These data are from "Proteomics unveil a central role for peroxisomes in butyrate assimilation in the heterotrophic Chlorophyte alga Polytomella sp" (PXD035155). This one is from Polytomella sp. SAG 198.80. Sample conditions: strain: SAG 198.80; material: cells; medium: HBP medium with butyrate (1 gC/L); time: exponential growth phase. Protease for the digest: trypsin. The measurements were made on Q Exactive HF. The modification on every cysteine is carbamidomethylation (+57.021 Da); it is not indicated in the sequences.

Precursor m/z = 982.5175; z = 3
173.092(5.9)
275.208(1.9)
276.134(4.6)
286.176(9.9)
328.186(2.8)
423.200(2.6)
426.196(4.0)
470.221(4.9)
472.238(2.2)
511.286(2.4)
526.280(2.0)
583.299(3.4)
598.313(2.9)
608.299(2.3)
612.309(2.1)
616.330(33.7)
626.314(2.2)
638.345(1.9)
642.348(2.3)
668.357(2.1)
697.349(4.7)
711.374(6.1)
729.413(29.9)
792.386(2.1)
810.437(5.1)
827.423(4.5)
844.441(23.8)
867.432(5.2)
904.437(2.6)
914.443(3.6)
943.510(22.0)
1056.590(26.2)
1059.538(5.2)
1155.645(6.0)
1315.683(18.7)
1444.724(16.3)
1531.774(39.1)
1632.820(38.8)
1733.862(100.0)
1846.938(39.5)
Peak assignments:
* 275.208 = y2
* 616.330 = y5
* 729.413 = y6
* 844.441 = y7
* 943.510 = y8
* 1056.590 = y9
* 1155.645 = y10
* 1315.683 = y11
* 1444.724 = y12
* 1531.774 = y13
* 1632.820 = y14
* 1733.862 = y15
* 867.432 = y15^2+
* 1846.938 = y16
* 1059.538 = y19^2+
* 173.092 = b2
* 286.176 = b3
* 642.348 = b7
* 598.313 = y5-H2O
* 827.423 = y7-NH3
* 711.374 = b8-H2O
* 810.437 = b9-H2O
* 328.186 = internal LVD
* 470.221 = internal PEDK
Rank 1: TALVDAASVASLITTSECVIVDLPEDKK (confidence 0.99)
PTMs: only the fixed ones
Elemental formula: C127H217N31O46S
Cleavages seen: 17 of 27
Protein: Uncharacterized protein (PPAR00522_LOCUS16355, A0A7S0YJP8)
Residues: 138-165